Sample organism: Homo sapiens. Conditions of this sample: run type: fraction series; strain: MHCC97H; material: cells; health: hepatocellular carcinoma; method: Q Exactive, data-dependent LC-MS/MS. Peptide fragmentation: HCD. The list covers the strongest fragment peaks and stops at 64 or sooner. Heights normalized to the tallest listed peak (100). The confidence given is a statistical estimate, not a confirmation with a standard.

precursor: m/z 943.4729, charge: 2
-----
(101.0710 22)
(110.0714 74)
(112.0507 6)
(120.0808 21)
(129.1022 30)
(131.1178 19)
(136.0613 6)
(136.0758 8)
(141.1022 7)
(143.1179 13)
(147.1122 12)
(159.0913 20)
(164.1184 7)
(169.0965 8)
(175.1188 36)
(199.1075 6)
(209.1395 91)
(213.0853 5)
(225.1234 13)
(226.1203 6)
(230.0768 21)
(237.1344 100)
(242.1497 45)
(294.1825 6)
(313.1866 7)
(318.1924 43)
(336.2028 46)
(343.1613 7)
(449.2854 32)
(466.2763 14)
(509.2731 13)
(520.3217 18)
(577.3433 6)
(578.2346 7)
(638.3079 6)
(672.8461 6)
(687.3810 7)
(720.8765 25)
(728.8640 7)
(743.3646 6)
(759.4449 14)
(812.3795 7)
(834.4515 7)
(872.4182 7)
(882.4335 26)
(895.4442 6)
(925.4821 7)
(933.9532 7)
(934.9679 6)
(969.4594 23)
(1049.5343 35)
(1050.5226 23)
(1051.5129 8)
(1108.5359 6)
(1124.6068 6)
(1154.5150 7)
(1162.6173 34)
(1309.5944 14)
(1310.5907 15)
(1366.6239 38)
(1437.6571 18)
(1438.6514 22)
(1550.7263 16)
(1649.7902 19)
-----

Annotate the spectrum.
101.0710 Q immonium | 110.0714 H immonium | 120.0808 F immonium | 129.1022 y1-H2O | 147.1122 y1 | 209.1395 a2 | 237.1344 b2 | 242.1497 internal IAG | 294.1825 y2 | 318.1924 b3-H2O | 336.2028 b3 | 449.2854 b4 | 509.2731 y5 | 520.3217 b5 | 577.3433 b6 | 638.3079 y6 | 882.4335 y8 | 934.9679 precursor-NH3^2 | 969.4594 y9 | 1309.5944 y12 | 1310.5907 y12 iso1 | 1366.6239 y13 | 1437.6571 y14 | 1438.6514 y14 iso1 | 1550.7263 y15 | 1649.7902 y16

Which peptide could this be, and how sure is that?
1. HVVIAGPQDSPFEGGTFK (prob. 99%)